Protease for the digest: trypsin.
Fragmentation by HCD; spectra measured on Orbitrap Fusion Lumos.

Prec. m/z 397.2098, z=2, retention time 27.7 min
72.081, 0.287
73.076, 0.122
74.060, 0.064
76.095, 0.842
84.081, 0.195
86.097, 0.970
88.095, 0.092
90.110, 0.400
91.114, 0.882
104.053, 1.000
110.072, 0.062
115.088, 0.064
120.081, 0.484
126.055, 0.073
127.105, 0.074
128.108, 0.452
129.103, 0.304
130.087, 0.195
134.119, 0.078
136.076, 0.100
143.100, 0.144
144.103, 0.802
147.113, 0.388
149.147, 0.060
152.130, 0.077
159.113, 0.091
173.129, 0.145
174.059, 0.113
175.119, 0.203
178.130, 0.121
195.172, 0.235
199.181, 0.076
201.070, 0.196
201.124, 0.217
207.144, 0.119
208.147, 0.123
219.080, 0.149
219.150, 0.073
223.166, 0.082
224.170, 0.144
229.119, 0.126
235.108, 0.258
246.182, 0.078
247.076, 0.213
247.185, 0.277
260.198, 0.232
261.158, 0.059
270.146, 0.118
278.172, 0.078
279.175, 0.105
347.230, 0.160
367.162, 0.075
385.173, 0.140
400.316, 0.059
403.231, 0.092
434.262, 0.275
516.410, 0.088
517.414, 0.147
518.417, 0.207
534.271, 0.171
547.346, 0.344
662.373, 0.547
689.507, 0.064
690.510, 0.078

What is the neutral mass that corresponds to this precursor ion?
Neutral mass = 2 × (m/z − 1.00728) = 792.405 Da.

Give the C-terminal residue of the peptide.
Residue: lysine (K).

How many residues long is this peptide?
The peptide is 7 residues long.

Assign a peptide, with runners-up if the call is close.
MDLSSLK (prob. 99%)

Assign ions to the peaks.
84.081 is Imm-K-17 | 86.097 is Imm-L/I | 104.053 is Imm-M | 129.103 is y1-18 | 130.087 is y1-17 | 147.113 is y1 | 219.080 is a2 | 247.076 is b2 | 260.198 is y2 | 347.230 is y3 | 434.262 is y4 | 547.346 is y5 | 662.373 is y6

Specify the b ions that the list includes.
b2.

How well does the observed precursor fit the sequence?
Calculation gives m/z 397.2098, hence an error of -0.1 ppm.

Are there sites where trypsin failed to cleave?
Zero missed sites.

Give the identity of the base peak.
Identity of m/z 104.053: Imm-M - the immonium ion of methionine.